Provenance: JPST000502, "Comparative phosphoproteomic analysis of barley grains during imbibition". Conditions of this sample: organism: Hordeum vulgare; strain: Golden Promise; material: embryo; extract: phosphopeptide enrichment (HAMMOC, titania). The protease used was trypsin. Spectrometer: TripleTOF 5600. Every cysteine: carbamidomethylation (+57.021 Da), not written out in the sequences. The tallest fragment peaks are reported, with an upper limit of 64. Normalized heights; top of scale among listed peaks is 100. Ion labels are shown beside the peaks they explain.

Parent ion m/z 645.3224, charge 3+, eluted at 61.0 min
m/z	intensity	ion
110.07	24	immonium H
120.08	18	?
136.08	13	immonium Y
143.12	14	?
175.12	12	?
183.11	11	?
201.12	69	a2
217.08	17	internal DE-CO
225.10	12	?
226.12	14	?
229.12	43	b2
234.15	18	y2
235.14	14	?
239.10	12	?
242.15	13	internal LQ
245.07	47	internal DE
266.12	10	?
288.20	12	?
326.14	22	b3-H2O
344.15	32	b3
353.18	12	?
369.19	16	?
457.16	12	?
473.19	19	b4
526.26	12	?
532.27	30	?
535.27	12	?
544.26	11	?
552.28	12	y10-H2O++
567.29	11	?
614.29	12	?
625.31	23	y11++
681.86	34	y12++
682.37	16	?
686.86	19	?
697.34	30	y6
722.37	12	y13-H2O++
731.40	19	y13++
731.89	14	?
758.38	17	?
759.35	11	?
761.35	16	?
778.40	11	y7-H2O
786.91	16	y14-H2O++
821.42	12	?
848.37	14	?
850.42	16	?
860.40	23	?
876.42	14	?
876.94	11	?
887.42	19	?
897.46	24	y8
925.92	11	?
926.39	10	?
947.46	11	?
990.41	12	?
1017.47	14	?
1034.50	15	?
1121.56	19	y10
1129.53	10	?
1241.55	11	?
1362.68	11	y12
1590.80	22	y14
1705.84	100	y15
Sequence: DLDEVLQSHTVYSNVSK
Reliability: 0.50
Not ruled out: DIDEVLQSHTVYSNVSK (0.50)
Measured neutral mass: 1932.945 Da